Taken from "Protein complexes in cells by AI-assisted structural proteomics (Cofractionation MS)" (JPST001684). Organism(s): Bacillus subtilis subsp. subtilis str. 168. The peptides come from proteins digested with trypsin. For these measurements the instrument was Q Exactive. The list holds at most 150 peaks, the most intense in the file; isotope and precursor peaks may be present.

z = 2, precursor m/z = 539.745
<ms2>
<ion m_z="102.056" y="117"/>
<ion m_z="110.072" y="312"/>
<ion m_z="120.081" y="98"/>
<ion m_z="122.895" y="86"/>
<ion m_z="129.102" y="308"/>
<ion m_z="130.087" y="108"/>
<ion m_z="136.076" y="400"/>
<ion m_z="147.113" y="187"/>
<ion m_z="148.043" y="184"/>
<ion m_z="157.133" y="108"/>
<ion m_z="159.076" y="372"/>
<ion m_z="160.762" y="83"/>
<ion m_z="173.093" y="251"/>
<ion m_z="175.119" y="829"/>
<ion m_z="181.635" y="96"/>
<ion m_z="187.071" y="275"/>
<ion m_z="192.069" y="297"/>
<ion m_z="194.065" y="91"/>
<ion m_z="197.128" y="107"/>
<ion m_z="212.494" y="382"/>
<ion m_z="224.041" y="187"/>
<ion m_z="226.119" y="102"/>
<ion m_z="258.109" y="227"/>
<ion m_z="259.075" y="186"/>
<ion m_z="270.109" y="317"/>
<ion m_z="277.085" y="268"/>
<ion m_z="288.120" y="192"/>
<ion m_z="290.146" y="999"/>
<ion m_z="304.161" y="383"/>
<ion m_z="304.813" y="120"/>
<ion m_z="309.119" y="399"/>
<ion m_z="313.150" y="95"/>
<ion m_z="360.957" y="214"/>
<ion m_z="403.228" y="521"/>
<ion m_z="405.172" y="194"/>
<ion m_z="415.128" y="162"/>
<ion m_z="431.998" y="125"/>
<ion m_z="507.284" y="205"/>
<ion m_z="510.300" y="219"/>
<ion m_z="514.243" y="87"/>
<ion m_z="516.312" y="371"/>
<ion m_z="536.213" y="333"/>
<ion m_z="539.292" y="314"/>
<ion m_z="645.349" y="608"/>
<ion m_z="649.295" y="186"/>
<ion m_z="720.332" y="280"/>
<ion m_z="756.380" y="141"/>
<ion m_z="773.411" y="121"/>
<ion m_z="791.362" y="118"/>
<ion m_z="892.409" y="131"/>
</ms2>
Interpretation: GETAAIMN[Deamidated]DR
Posterior probability: 0.99
Mods: deamidation on N8
Theoretical neutral mass: 1077.4761 Da
Matched intensity: 35%
Bond coverage: 8 of 9
Species: Bacillus subtilis
Order taken from the database: G1-E2
Peak assignments: 102.056 (E immonium) | 159.076 (a2) | 175.119 (y1) | 187.071 (b2) | 270.109 (b3-H2O) | 288.120 (b3) | 290.146 (y2) | 405.172 (y3) | 536.213 (y4) | 649.295 (y5) | 720.332 (y6) | 791.362 (y7) | 892.409 (y8)